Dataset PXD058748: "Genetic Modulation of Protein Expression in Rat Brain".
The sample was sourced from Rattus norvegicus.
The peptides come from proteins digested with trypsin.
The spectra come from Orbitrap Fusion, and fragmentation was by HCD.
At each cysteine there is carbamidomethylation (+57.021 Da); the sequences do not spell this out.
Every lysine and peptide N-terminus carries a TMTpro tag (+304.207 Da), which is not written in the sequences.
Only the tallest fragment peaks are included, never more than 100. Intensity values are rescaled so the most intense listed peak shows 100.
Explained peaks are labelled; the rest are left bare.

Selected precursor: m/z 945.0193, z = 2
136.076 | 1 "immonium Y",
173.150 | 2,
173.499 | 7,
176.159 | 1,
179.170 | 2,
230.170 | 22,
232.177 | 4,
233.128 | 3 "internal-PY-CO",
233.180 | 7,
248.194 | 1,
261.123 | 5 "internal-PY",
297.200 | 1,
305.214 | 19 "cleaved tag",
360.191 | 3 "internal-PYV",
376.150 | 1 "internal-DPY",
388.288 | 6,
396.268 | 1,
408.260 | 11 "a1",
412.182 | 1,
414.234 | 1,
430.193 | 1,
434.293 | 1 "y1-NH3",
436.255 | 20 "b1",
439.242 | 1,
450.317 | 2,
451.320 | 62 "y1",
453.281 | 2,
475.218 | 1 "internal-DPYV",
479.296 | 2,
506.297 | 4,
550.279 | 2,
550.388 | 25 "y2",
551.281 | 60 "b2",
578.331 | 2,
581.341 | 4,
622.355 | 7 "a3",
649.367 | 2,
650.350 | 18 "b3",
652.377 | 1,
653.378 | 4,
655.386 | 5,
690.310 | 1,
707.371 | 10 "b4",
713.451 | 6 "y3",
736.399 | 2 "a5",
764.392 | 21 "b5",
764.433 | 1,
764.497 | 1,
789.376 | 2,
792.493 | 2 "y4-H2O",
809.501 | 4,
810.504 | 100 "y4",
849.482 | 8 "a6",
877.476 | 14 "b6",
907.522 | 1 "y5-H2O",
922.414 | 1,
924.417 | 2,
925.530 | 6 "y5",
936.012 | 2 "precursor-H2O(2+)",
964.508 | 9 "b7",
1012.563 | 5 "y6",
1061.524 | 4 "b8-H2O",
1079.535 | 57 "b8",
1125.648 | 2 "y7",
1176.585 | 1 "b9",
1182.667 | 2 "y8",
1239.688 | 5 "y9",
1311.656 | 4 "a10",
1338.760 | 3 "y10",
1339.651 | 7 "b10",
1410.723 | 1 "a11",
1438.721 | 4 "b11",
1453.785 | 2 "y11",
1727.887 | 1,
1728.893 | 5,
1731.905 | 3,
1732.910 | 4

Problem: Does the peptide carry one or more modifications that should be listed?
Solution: No, nothing to report.

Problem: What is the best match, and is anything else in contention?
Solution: MDVGGLSDPYVK - confident

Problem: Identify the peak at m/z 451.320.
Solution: m/z: 451.320 | Ion: y1 | Description: the last residue (K), charge 1+

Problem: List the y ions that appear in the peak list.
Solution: y1, y2, y3, y4, y5, y6, y7, y8, y9, y10 and y11.

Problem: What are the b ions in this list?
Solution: b1, b2, b3, b4, b5, b6, b7, b8, b9, b10 and b11.

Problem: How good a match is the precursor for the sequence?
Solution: theoretical_mz=945.0203; error=-1.1 ppm.